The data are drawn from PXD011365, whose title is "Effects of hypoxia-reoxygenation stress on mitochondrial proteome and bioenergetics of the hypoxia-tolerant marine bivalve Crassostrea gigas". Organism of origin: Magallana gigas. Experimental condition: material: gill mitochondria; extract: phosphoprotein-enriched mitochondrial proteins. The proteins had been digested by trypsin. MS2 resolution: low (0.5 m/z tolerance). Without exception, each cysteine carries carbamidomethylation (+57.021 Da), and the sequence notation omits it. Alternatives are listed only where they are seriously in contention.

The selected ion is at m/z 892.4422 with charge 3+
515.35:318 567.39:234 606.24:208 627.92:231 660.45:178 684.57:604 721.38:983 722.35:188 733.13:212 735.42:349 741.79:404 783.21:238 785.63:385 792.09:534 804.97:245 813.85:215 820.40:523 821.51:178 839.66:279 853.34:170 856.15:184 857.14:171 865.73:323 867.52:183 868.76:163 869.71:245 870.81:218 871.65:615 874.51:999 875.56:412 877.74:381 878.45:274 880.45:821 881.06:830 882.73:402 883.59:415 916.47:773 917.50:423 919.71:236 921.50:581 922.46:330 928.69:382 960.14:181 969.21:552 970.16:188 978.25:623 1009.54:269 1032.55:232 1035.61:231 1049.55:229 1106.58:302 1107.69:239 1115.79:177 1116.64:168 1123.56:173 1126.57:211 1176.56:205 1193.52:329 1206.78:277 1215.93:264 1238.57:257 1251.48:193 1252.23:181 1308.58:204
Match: RPAQTQSFPLQLDSGQTVDCTVAR, secure
Modifications: only the fixed ones; Monoisotopic mass: 2674.3133 Da; Precursor error: -3.2 ppm; Bond coverage: 13 of 23; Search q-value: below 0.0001
Annotated peaks: y5 = 606.24, b11++ = 627.92, b12++ = 684.57, y6 = 721.38, y6 13C = 722.35, b13-H2O++ = 733.13, b13++ = 741.79, b14++ = 785.63, b15-H2O++ = 804.97, b15++ = 813.85, y7 = 820.40, y7 13C = 821.51, y16++ = 880.45, b8 = 916.47, b8 13C = 917.50, b17-H2O++ = 919.71, y8 = 921.50, y8 13C = 922.46, b17++ = 928.69, b18++ = 978.25, b19++ = 1035.61, y9 = 1049.55, y10 = 1106.58, y10 13C = 1107.69, b20++ = 1115.79, b10 = 1126.57, y11-NH3 or y21++ = 1176.56, y11 = 1193.52, b22-H2O++ = 1206.78, b22++ = 1215.93, y12 = 1308.58